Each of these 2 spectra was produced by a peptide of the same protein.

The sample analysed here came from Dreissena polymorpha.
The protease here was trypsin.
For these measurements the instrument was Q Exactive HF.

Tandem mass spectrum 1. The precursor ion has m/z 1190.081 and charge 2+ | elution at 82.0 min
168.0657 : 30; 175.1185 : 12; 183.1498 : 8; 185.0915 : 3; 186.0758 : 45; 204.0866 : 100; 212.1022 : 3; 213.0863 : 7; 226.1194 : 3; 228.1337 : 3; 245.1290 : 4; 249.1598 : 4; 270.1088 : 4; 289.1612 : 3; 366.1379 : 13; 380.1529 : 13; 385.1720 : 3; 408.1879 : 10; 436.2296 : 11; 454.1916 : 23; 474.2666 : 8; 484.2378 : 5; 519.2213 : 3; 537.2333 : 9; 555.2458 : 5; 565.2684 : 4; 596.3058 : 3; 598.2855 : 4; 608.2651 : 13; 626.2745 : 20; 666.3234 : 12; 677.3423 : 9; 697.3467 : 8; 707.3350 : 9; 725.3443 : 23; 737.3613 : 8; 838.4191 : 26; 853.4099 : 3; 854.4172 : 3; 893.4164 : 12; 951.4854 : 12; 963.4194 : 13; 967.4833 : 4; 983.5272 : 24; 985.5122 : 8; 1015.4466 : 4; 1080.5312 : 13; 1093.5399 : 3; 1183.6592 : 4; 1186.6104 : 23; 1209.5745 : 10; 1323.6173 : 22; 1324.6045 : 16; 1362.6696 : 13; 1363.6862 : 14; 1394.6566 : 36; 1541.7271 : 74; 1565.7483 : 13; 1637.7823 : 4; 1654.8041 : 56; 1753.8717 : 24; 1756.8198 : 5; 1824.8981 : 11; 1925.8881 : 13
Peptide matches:
* PSGPDTAVIFANEELTATEFGGR, probability 99%
Annotation: 175.1185 is y1; 289.1612 is y3; 436.2296 is y4; 565.2684 is y5; 666.3234 is y6; 737.3613 is y7; 951.4854 is y9; 1080.5312 is y10; 1209.5745 is y11; 1323.6173 is y12; 1394.6566 is y13; 1654.8041 is y15; 1753.8717 is y16; 1824.8981 is y17; 185.0915 is b2; 454.1916 is b5; 555.2458 is b6; 626.2745 is b7; 725.3443 is b8; 838.4191 is b9; 1541.7271 is b15; 1637.7823 is y15-17; 537.2333 is b6-18; 608.2651 is b7-18; 707.3350 is b8-18; 967.4833 is b10-18; 1925.8881 is b19-18; 598.2855 is a7; 697.3467 is a8; 213.0863 is internal-PD; 270.1088 is internal-GPD; 385.1720 is internal-PDTA; 484.2378 is internal-PDTAV

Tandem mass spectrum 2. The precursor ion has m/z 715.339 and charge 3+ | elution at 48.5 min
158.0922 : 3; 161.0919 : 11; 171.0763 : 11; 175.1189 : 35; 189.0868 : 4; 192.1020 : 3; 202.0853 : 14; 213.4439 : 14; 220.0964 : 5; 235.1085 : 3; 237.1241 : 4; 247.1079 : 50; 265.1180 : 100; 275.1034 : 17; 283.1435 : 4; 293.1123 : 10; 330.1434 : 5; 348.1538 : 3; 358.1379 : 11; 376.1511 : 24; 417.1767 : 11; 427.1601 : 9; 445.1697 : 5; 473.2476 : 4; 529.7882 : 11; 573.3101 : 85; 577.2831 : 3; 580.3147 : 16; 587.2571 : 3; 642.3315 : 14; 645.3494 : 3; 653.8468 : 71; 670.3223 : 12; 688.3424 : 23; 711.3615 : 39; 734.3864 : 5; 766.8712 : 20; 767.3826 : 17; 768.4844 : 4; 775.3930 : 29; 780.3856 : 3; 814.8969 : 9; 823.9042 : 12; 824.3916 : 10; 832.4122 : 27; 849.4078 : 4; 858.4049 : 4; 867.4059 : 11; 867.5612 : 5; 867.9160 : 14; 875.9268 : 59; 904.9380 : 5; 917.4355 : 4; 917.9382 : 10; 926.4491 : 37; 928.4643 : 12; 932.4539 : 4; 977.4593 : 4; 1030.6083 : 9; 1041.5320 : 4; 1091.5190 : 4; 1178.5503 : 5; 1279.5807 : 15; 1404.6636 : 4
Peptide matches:
* EYTSNQDFTLTRN(deam)GNNIR, probability 98%
Annotation: 175.1189 is y1; 573.3101 is y5; 688.3424 is y6; 473.2476 is y8^2; 529.7882 is y9^2; 580.3147 is y10^2; 653.8468 is y11^2; 711.3615 is y12^2; 775.3930 is y13^2; 832.4122 is y14^2; 875.9268 is y15^2; 926.4491 is y16^2; 293.1123 is b2; 158.0922 is y1-17; 928.4643 is y8-17; 1041.5320 is y9-17; 766.8712 is y13-17^2; 823.9042 is y14-17^2; 867.4059 is y15-17^2; 917.4355 is y16-18^2; 917.9382 is y16-17^2; 275.1034 is b2-18; 376.1511 is b3-18; 265.1180 is a2; 161.0919 is internal-TS-28; 171.0763 is internal-TS-18; 189.0868 is internal-TS; 330.1434 is internal-SNQ; 358.1379 is internal-NQD; 445.1697 is internal-SNQD

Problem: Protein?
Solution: Uncharacterized protein (DPMN_031324, A0A9D4RH80).